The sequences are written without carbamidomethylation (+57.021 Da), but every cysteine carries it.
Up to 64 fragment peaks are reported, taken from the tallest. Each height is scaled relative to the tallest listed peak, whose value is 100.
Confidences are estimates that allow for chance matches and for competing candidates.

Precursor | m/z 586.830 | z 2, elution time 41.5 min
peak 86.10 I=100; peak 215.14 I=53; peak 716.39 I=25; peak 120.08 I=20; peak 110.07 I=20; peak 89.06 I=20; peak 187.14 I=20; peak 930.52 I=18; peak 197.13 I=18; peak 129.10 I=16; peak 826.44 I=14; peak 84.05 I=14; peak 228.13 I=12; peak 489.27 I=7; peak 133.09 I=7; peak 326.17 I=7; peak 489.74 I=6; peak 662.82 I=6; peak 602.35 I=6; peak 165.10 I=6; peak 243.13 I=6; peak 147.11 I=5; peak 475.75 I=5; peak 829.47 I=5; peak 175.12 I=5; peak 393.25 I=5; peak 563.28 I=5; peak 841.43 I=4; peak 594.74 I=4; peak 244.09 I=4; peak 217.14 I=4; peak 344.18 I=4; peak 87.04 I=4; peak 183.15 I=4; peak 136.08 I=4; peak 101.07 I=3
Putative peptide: ELTLNLDQVK (very strong, 99%)
Modifications: none | Theoretical neutral mass: 1171.6449 Da | Share of listed intensity explained: 61% | Bonds covered: 6 of 9 | Source protein: Metal-dependent hydrolase (CCNA_00695, A0A0H3C7L1) | Residues: 95-104 | Species: Caulobacter vibrioides
Assignments:
| m/z | ion |
|---|---|
| 84.05 | Imm-E-H2O |
| 86.10 | Imm-L/I |
| 101.07 | Imm-Q |
| 129.10 | y1-H2O |
| 147.11 | y1 |
| 215.14 | a2 |
| 228.13 | int. LN |
| 243.13 | b2 |
| 244.09 | int. DQ |
| 326.17 | b3-H2O |
| 344.18 | b3 |
| 489.27 | y4 |
| 602.35 | y5 |
| 716.39 | y6 |
| 829.47 | y7 |
| 930.52 | y8 |

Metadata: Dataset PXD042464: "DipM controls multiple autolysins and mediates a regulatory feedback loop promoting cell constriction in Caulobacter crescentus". The sample originates from Caulobacter vibrioides. Experimental condition: strain: NA1000 derivative; material: cells; extract: anti-FLAG co-immunoprecipitation after formaldehyde crosslinking. For digestion, trypsin was used. Fragmentation was carried out by HCD, with Q Exactive Plus as the instrument.